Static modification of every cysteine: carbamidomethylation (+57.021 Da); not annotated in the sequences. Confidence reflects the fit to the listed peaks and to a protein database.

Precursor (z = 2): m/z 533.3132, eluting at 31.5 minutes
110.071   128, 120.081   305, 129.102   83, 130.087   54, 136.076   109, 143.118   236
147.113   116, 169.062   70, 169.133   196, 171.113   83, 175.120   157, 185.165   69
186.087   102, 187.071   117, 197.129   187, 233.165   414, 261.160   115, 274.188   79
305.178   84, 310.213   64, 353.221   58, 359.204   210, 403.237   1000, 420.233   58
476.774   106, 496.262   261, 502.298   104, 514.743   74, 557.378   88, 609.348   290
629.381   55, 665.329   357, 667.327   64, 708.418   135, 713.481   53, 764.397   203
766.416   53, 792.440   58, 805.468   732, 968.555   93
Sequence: LFPVLHPSR (prob. 0.99)
Molecular formula: C51H80N14O11
Monoisotopic mass: 1064.6131 Da
Explained intensity: 64%
Protein match: L-fucose kinase (FCSK, Q8N0W3)
Position in protein: 490-498
Protein's organism: Homo sapiens
Neutral mass: 1064.612 Da
Residues whose order the peaks leave open: P7-S8
Annotation:
ion	m/z
imm H	110.071
imm F	120.081
PV-28 internal	169.133
y1	175.120
PV internal	197.129
a2	233.165
b2	261.160
y5^2	305.178
PVL internal	310.213
y3	359.204
y7^2	403.237
y8^2	476.774
y4	496.262
y5	609.348
y6	708.418
y7	805.468

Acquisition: Derived from Homo sapiens. Proteolytic enzyme: trypsin. Precursor fragmentation: HCD.